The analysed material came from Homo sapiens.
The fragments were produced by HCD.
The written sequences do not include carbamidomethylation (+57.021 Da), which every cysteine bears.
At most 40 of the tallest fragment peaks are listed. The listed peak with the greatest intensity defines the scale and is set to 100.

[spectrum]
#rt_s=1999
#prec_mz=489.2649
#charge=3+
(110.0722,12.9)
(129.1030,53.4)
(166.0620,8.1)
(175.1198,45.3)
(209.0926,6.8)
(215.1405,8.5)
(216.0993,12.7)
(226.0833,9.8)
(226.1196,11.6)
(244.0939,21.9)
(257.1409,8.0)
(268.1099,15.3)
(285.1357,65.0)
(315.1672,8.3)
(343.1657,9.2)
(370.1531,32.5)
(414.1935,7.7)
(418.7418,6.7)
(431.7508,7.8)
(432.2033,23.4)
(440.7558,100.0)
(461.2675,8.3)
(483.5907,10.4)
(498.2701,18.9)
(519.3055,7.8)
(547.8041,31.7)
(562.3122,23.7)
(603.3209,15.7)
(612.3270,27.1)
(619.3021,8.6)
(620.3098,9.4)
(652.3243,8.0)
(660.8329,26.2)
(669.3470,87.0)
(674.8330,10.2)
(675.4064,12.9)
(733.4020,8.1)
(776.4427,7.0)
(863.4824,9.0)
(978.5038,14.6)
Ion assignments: {"y1": 175.1198, "y7^2": 440.7558, "y8^2": 498.2701, "y9^2": 547.8041, "y10^2": 612.3270, "y11^2": 669.3470, "y3-17": 461.2675, "y4-17": 562.3122, "y6-17": 776.4427, "y7-17": 863.4824, "y7-18^2": 431.7508, "y8-17": 978.5038, "y10-18^2": 603.3209, "y11-17^2": 660.8329, "b2-17": 226.1196, "b5-17^2": 285.1357, "p-17^3": 483.5907, "internal TL": 215.1405, "internal NE-28": 216.0993, "internal NE-18": 226.0833, "internal NE": 244.0939, "internal NEV": 343.1657}
Best hit: KNEVDSTLTFRR
Probability: 99%
Next best: none in contention
PTMs: none
Chemical formula: C62H104N20O21
Calculated monoisotopic mass: 1464.7685 Da
Error: +3.0 ppm
Backbone bonds with an ion: 6 of 11
Source protein: Succinate dehydrogenase [ubiquinone] iron-sulfur subunit, mitochondrial (SDHB, P21912)
Residues: 80-91
Residues the ladder does not order: S6-R11